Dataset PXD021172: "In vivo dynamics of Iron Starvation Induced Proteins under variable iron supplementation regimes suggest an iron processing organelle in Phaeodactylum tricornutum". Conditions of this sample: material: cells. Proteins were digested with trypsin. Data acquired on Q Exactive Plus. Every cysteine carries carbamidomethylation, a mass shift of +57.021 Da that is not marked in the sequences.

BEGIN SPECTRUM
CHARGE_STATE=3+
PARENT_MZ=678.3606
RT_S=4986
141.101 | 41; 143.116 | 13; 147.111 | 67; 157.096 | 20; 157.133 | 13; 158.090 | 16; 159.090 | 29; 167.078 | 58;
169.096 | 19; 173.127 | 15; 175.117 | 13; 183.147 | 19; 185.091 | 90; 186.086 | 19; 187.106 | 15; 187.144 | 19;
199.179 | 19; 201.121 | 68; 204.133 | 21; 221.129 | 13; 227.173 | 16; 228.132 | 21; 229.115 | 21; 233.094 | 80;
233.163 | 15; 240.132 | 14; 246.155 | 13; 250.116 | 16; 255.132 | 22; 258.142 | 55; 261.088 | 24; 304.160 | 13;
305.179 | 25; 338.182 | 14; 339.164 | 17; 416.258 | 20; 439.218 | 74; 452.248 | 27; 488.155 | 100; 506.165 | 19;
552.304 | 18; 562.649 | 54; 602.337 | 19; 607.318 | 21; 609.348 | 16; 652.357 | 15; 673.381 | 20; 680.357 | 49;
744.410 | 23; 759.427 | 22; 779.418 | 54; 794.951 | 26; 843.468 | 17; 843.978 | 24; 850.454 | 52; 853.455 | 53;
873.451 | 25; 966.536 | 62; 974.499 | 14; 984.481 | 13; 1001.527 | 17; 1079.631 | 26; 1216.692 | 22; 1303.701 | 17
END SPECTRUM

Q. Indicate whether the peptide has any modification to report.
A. No.

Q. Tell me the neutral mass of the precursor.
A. Result 2032.060 Da; calc: (m/z − 1.00728) × 3.

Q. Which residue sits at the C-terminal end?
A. The residue is lysine (K).

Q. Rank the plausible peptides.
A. EMSPATLSHLLSTLLYEK 99%

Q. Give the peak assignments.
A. y1 = 147.111; a2 = 233.094; y2-18 = 258.142; b2 = 261.088; y3 = 439.218; y4 = 552.304; y15^3 = 562.649; int. PATLSH = 607.318; y11^2 = 652.357; y13^2 = 759.427; y14^2 = 794.951; y15^2 = 843.468; y7 = 853.455; y8 = 966.536; y9 = 1079.631; y10 = 1216.692; y11 = 1303.701